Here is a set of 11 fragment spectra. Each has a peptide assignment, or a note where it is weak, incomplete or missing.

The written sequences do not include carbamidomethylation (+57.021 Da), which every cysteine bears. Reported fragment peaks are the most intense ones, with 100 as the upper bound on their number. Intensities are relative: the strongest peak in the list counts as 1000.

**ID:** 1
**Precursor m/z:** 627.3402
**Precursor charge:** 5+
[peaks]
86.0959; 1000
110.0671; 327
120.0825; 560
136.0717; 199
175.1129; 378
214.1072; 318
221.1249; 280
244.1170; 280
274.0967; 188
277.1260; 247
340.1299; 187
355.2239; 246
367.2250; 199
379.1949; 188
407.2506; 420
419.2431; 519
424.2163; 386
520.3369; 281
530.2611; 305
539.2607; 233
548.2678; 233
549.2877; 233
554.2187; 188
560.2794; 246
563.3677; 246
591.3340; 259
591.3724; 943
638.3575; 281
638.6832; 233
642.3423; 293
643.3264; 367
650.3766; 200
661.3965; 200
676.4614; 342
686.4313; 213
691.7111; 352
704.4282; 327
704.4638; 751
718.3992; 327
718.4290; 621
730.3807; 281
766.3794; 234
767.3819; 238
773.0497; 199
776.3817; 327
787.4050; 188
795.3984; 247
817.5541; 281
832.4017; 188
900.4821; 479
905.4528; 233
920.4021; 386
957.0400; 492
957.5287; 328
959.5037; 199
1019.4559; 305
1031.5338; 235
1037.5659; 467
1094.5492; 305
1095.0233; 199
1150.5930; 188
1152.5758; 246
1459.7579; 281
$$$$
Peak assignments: 86.10 -> immonium L/I, 407.25 -> b3, 520.34 -> b4, 560.28 -> int PPIDH, 591.37 -> b5, 638.36 -> y16³⁺, 676.46 -> a6, 704.46 -> b6, 730.38 -> y12²⁺, 787.41 -> y6, 817.55 -> b7, 900.48 -> y7, 957.04 -> y16²⁺, 1037.57 -> y8, 1094.55 -> y18²⁺, 1152.58 -> y9, 1459.76 -> y12
Best match: RHILAILQDCPSLRPPIDHLCELLPR (confidence 0.90)
Chemical formula: C138H230N42O37S2; Theoretical neutral mass: 3131.6848 Da; Share of listed intensity explained: 36%; Protein: NADPH--cytochrome P450 reductase (POR, P16435); Measured neutral mass: 3131.665 Da

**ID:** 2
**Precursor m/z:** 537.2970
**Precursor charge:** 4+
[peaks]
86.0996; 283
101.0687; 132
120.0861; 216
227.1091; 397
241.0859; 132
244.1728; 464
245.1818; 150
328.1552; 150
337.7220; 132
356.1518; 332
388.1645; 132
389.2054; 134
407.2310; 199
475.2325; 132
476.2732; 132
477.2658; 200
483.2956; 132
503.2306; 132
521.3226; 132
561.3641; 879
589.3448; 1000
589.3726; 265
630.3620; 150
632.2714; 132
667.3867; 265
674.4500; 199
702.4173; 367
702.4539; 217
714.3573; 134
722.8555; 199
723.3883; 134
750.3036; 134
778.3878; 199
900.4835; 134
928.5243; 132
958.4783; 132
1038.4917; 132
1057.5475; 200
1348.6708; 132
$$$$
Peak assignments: 407.23 -> y3, 589.34 -> b5, 667.39 -> y5, 702.42 -> b6, 714.36 -> y11-NH3²⁺, 722.86 -> y11²⁺, 928.52 -> b8, 1057.55 -> b9
Best match: VRYGLIPEEFFQFLYPK (confidence 0.90)
Chemical formula: C107H152N22O25; Theoretical neutral mass: 2145.1299 Da; Share of listed intensity explained: 28%; Protein: ATP synthase peripheral stalk subunit b, mitochondrial (ATP5PB, P24539); Measured neutral mass: 2145.159 Da

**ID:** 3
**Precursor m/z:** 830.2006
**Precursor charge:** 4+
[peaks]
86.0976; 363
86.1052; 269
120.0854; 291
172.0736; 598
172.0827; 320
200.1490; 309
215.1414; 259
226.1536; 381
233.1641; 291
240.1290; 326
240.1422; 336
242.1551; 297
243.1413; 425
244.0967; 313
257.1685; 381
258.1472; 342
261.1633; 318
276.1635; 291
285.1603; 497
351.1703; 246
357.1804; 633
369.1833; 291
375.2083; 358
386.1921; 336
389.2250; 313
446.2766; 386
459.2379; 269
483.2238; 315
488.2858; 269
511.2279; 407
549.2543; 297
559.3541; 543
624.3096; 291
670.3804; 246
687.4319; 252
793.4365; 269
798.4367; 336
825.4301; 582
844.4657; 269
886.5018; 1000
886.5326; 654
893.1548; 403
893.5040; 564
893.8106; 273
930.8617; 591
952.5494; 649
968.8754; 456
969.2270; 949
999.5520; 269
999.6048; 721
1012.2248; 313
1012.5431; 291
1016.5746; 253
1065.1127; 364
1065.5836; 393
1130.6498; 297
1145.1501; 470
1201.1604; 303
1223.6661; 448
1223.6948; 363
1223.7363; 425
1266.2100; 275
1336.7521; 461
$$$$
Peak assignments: 86.10 -> immonium L/I, 172.07 -> b2, 258.15 -> y2-H2O, 285.16 -> b3, 357.18 -> int NLE, 375.21 -> int NLF, 511.23 -> b5-NH3, 549.25 -> int FLQC, 559.35 -> y5, 624.31 -> b6-NH3, 670.38 -> y6-NH3, 798.44 -> y7-NH3, 844.47 -> y15-H2O²⁺, 886.50 -> y8, 893.15 -> y23³⁺, 930.86 -> y24³⁺, 952.55 -> y17²⁺, 968.88 -> y25³⁺, 999.60 -> y9, 1016.57 -> y18²⁺, 1065.11 -> y19²⁺, 1145.15 -> y20²⁺, 1223.67 -> y11, 1336.75 -> y12
Best match: GNLENLFLQCPKPTLQQISHIAQQLGLEK (confidence 0.90)
Chemical formula: C147H241N41O44S; Theoretical neutral mass: 3316.7602 Da; Share of listed intensity explained: 45%; Protein: POU domain, class 5, transcription factor 1 (POU5F1, Q01860); Measured neutral mass: 3316.773 Da

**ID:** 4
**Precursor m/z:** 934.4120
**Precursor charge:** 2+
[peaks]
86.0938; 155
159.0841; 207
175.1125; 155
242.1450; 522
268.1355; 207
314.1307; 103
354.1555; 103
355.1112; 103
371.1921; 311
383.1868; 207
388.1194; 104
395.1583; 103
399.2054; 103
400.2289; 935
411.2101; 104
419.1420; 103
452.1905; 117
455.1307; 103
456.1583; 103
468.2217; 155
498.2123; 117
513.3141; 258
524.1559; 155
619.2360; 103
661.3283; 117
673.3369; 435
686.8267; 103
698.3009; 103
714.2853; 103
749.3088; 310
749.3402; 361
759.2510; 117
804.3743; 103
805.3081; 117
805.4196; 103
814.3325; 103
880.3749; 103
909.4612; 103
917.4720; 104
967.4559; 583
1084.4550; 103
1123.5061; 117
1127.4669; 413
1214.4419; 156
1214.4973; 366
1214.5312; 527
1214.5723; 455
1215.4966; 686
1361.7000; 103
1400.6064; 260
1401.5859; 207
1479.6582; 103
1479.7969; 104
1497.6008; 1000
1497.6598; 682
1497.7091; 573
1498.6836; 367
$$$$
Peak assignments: 86.09 -> immonium L/I, 371.19 -> b3, 400.23 -> y3, 513.31 -> y4, 673.34 -> y5, 749.34 -> y11²⁺, 804.37 -> y6, 967.46 -> y7, 1127.47 -> y8, 1214.50 -> y9, 1400.61 -> y10, 1479.66 -> y11-H2O, 1497.66 -> y11
Best match: LQEPWSCYMCLPQR (confidence 0.99)
Chemical formula: C81H122N22O23S3; Theoretical neutral mass: 1866.8215 Da; Share of listed intensity explained: 36%; Protein: DNA (cytosine-5)-methyltransferase 3B (DNMT3B, Q9UBC3); Measured neutral mass: 1866.809 Da

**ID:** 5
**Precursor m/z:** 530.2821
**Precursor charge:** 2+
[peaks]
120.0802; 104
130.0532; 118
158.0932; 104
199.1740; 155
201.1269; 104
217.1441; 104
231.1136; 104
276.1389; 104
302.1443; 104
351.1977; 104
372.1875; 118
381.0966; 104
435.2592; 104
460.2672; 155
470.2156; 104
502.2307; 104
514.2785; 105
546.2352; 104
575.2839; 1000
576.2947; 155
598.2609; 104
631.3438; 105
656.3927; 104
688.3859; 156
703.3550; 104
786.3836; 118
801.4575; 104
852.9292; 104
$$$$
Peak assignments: 120.08 -> immonium F, 158.09 -> y1-NH3, 231.11 -> a2, 372.19 -> b3, 460.27 -> y3, 575.28 -> y4, 688.39 -> y5, 786.38 -> b6, 801.46 -> y6
Best match: [-17.0265]-QFLIDWVR (confidence 0.99)
Chemical formula: C52H74N12O12; Theoretical neutral mass: 1058.5549 Da; Share of listed intensity explained: 48%; Protein: ATP-dependent RNA helicase DHX29 (DHX29, Q7Z478); Measured neutral mass: 1058.550 Da

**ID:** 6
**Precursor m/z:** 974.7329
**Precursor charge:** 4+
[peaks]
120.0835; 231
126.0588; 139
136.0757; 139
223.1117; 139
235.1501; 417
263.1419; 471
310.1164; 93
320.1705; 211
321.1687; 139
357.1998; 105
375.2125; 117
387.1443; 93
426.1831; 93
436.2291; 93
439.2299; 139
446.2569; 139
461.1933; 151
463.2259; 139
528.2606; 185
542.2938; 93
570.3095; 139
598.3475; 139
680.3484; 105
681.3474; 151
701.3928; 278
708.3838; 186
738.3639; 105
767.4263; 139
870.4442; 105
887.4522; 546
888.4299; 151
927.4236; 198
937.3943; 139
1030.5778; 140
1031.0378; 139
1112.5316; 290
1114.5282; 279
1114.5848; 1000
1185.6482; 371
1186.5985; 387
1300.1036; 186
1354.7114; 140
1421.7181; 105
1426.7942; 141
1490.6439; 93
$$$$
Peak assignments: 120.08 -> immonium F, 136.08 -> immonium Y, 223.11 -> y2, 235.15 -> a2, 263.14 -> b2, 463.23 -> b4, 887.45 -> y8, 927.42 -> b17²⁺, 1112.53 -> b21²⁺, 1114.58 -> y11
Best match: VYAEADSQESADHLAHEVSLAVFQLAGGIGERPQPGF (confidence 0.60)
Measured neutral mass: 3894.902 Da

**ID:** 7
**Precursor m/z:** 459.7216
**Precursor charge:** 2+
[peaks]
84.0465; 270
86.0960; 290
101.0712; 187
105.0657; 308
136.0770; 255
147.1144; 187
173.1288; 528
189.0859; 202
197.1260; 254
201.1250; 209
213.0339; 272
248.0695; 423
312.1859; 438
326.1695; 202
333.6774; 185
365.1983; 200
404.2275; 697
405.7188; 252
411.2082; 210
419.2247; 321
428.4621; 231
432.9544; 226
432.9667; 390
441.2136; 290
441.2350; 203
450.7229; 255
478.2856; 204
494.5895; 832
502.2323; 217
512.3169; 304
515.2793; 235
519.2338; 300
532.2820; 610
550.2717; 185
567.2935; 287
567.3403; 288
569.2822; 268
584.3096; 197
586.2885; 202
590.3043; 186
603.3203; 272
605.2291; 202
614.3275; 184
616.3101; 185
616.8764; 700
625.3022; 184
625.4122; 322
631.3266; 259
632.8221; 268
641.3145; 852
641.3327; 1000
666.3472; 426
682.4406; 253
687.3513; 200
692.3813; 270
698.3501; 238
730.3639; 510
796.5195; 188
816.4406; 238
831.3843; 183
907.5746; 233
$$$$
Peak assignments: 136.08 -> immonium Y, 147.11 -> y1, 189.09 -> b2, 404.23 -> y3, 450.72 -> prec-H2O²⁺, 550.27 -> y4-NH3, 567.29 -> y4, 730.36 -> y5
Best match: STYYAWK (confidence 0.90)
Chemical formula: C45H59N9O12; Theoretical neutral mass: 917.4283 Da; Share of listed intensity explained: 14%; Protein: Vertnin (VRTN, Q9H8Y1); Measured neutral mass: 917.429 Da

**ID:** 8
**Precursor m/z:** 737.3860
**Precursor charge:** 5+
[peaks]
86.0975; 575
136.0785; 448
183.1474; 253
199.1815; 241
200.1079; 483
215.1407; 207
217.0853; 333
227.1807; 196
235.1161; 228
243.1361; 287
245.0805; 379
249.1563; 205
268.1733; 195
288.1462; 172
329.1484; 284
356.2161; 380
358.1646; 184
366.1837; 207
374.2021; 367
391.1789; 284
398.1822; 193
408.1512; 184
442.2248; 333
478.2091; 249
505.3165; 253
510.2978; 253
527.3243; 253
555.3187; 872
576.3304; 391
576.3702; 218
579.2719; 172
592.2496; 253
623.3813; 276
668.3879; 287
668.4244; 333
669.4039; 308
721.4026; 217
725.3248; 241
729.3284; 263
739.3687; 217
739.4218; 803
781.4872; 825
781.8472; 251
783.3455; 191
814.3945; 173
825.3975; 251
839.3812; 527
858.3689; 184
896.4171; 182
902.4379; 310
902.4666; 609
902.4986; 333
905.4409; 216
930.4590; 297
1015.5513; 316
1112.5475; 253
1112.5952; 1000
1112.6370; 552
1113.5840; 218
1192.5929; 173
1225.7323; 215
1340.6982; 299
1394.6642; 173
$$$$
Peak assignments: 86.10 -> immonium L/I, 136.08 -> immonium Y, 200.11 -> b2, 329.15 -> b3, 358.16 -> int LDE, 442.22 -> b4, 478.21 -> int YWQ, 527.32 -> a5, 555.32 -> b5, 576.33 -> y6, 668.39 -> b6, 721.40 -> y7-H2O, 781.49 -> b7, 902.47 -> y8, 930.46 -> y23³⁺, 1015.55 -> y9, 1112.60 -> y10, 1340.70 -> y12
Best match: AQELLLILDEYWQNHPELHDIPIYYASSLAK (confidence 0.90)
Chemical formula: C172H256N40O50; Theoretical neutral mass: 3681.8719 Da; Share of listed intensity explained: 40%; Protein: Cleavage and polyadenylation specificity factor subunit 3 (CPSF3, Q9UKF6); Measured neutral mass: 3681.894 Da

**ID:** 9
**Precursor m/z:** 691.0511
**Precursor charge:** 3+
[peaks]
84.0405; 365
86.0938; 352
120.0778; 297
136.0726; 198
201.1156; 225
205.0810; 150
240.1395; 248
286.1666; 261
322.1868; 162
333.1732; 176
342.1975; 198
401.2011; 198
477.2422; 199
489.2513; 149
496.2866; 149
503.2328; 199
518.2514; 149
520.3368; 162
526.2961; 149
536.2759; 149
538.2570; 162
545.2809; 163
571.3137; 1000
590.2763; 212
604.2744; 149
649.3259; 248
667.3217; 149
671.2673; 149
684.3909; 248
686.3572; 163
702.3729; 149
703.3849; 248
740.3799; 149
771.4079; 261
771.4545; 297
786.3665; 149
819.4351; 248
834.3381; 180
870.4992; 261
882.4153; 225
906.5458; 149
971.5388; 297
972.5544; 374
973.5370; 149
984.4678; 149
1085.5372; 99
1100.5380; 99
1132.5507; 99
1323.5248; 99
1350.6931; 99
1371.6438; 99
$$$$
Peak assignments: 86.09 -> immonium L/I, 136.07 -> immonium Y, 286.17 -> y5²⁺, 571.31 -> y5, 684.39 -> y6, 686.36 -> b7-NH3, 703.38 -> b7, 870.50 -> y8, 971.54 -> y9
Best match: ALNAGYILNGLTVSIPGLER (confidence 0.90)
Chemical formula: C93H155N25O28; Theoretical neutral mass: 2070.1473 Da; Share of listed intensity explained: 28%; Protein: Coatomer subunit gamma-1 (COPG1, Q9Y678); Measured neutral mass: 2070.131 Da

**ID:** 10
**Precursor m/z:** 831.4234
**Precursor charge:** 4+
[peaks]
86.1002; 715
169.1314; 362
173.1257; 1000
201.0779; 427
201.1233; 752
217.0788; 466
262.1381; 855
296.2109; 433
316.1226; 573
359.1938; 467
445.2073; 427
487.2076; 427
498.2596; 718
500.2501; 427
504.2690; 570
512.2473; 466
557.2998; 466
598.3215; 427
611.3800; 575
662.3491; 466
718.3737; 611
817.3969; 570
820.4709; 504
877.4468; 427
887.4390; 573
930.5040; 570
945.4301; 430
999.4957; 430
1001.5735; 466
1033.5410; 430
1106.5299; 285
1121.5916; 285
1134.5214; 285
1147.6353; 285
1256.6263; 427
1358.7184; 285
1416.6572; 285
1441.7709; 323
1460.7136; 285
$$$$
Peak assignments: 173.13 -> y3²⁺, 201.12 -> b2, 557.30 -> b5, 930.50 -> y8, 999.50 -> b9
Best match: TVNELQNLSSAEVVVPRDQTPDENDQVVVK (confidence 0.60)
Measured neutral mass: 3321.664 Da

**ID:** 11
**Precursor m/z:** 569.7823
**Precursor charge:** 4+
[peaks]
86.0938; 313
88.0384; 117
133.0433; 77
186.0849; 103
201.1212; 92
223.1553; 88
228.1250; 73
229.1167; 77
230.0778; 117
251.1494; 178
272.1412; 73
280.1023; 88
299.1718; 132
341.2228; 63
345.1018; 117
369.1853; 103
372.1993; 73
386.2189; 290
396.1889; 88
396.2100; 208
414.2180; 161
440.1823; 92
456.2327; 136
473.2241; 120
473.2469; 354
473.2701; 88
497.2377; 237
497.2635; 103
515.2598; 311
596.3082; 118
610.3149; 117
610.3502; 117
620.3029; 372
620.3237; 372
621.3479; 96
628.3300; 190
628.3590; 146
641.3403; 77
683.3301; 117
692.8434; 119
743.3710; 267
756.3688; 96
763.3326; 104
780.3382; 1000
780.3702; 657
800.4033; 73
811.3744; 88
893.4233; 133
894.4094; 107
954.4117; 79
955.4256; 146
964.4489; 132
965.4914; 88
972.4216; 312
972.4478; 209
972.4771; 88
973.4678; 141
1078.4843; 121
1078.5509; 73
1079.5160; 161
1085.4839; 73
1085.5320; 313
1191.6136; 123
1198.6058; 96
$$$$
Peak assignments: 86.09 -> immonium L/I, 88.04 -> immonium D, 133.04 -> immonium C(cam), 223.16 -> a2, 228.13 -> y4-H2O²⁺, 229.12 -> int LD, 230.08 -> int DGG, 251.15 -> b2, 299.17 -> int INA, 369.19 -> y3-NH3, 386.22 -> y3, 396.21 -> b3-H2O, 414.22 -> b3, 473.25 -> y4, 515.26 -> b4, 596.31 -> y10²⁺, 620.32 -> y5, 683.33 -> b13-H2O²⁺, 743.37 -> b6, 763.33 -> y6-NH3, 780.34 -> y6, 800.40 -> b7, 893.42 -> y7, 964.45 -> y8, 972.45 -> b9, 1085.53 -> b10, 1191.61 -> y10, 1198.61 -> b11
Best match: HLYTLDGGDIINALCFSPNR (confidence 0.99)
Chemical formula: C100H154N28O31S; Theoretical neutral mass: 2275.1056 Da; Share of listed intensity explained: 53%; Protein: Small ribosomal subunit protein RACK1 (RACK1, P63244); Measured neutral mass: 2275.100 Da

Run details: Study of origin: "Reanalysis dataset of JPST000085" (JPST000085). Origin (species): Homo sapiens. Deep single-shot proteome profiling of a human induced pluripotent stem cell line using a two-meter monolithic silica C18 capillary column without prefractionation. There are no experimental groups; runs appear to be repeated analyses of three samples. enzyme=trypsin. Acquired on TripleTOF 5600.